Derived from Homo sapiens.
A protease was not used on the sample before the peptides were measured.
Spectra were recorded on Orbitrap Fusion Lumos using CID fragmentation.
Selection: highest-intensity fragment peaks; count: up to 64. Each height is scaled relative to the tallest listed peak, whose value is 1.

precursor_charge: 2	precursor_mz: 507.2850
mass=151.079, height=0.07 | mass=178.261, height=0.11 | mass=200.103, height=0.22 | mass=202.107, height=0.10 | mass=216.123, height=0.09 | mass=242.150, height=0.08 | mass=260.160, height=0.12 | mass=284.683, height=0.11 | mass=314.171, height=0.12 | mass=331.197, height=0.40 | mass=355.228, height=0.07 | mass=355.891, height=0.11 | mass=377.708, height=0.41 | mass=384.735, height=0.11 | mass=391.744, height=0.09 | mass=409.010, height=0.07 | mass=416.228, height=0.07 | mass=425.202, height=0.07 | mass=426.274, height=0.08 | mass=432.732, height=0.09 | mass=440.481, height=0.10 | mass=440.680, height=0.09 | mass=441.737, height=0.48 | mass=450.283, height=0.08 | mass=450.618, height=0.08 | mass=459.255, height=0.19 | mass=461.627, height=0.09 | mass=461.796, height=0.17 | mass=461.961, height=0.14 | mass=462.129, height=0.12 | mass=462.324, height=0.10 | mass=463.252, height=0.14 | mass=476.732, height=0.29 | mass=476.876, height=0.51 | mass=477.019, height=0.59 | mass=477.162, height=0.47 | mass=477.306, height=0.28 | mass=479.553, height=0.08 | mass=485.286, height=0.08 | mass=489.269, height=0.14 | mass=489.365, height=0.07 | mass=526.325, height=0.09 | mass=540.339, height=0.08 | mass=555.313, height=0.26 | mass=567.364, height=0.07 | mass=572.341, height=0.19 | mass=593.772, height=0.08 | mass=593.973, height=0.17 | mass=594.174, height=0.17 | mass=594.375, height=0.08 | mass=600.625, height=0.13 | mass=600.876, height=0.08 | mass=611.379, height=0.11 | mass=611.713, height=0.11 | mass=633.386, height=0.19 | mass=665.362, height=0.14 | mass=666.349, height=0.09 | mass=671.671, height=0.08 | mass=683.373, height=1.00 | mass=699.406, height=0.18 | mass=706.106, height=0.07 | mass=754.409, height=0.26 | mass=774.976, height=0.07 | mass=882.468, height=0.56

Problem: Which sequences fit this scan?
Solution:
  QIAELQAQI (prob. 0.99)

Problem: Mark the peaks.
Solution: 260.16 = y2 | 331.20 = y3 | 459.26 = y4 | 572.34 = y5 | 242.15 = b2 | 555.31 = b5 | 683.37 = b6 | 754.41 = b7 | 882.47 = b8 | 314.17 = y3-NH3 | 425.20 = b4-NH3 | 665.36 = b6-H2O | 666.35 = b6-NH3

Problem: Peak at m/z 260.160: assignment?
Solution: The signal at m/z 260.160 corresponds to y2, namely the last 2 residues (QI), charge 1+.